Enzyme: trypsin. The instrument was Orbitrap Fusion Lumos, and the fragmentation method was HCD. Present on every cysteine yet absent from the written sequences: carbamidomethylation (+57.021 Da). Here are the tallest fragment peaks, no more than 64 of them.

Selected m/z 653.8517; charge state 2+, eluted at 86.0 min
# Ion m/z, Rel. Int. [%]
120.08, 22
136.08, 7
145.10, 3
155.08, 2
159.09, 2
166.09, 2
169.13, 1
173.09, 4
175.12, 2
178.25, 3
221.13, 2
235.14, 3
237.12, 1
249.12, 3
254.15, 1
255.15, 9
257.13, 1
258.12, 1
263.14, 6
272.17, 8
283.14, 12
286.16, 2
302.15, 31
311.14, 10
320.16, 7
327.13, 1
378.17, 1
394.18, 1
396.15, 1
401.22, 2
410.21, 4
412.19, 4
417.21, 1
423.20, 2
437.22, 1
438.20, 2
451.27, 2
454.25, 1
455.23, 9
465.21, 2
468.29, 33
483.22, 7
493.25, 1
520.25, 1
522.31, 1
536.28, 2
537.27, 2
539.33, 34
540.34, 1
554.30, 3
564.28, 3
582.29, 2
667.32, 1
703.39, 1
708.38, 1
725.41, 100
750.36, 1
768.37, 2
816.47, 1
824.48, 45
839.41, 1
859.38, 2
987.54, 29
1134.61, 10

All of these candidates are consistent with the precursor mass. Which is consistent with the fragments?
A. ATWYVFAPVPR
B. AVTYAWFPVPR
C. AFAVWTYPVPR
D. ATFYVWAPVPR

Answer D: ATFYVWAPVPR.

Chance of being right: 99%
Fragment matches: imm(F) = 120.08, imm(Y) = 136.08, a2 = 145.10, b2-H2O = 155.08, imm(W) = 159.09, b2 = 173.09, y1 = 175.12, TF-CO internal = 221.13, YV-CO internal = 235.14, TF internal = 249.12, y2-NH3 = 255.15, WA internal = 258.12, YV internal = 263.14, y2 = 272.17, FY-CO internal = 283.14, VW internal = 286.16, b3-H2O = 302.15, FY internal = 311.14, b3 = 320.16, TFY-H2O internal = 394.18, FYV internal = 410.21, TFY internal = 412.19, y4-NH3 = 451.27, VWAP internal = 454.25, a4 = 455.23, b4-H2O = 465.21, y4 = 468.29, b4 = 483.22, YVWA internal = 520.25, y5 = 539.33, a5 = 554.30, b5-H2O = 564.28, b5 = 582.29, y6-NH3 = 708.38, y6 = 725.41, b6-H2O = 750.36, b6 = 768.37, y7 = 824.48, b7 = 839.41, y8 = 987.54, y9 = 1134.61